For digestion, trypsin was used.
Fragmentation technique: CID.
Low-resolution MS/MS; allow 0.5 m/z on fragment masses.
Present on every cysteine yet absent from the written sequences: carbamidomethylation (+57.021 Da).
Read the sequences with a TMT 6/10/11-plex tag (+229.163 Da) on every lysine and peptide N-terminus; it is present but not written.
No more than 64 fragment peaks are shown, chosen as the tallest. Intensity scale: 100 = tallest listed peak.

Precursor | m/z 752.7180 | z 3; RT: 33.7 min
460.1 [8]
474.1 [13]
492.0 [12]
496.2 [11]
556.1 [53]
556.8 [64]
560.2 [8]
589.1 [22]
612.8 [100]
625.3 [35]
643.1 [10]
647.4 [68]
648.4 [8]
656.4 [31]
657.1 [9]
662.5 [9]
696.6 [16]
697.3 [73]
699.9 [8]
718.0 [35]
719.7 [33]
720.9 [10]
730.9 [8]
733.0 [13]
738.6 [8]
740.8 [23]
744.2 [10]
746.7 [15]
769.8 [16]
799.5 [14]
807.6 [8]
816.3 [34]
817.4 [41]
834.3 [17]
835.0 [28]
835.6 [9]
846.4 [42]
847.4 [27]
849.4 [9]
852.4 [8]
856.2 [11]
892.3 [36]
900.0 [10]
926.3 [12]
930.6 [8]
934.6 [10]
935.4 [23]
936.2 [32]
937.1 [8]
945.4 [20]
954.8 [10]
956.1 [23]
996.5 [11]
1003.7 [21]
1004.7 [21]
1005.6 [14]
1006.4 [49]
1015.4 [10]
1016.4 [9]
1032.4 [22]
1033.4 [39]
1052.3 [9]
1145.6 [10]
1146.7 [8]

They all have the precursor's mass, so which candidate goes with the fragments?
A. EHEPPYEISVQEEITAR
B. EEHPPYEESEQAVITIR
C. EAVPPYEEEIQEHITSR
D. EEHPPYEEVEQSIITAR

A
b and y ions matched: 18 for A, 8 for B, 4 for C and 9 for D.

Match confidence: 99%
Interpreted peaks:
460.1 → y4
589.1 → y5
718.0 → y6
846.4 → y7
945.4 → y8
1032.4 → y9
1145.6 → y10
719.7 → y12++
816.3 → y14++
496.2 → b2
625.3 → b3
556.1 → b7++
612.8 → b8++
656.4 → b9++
769.8 → b11++
834.3 → b12++
1006.4 → b15++
647.4 → b9-H2O++
746.7 → prec-H2O+++
847.4 → y7 iso1
1146.7 → y10 iso1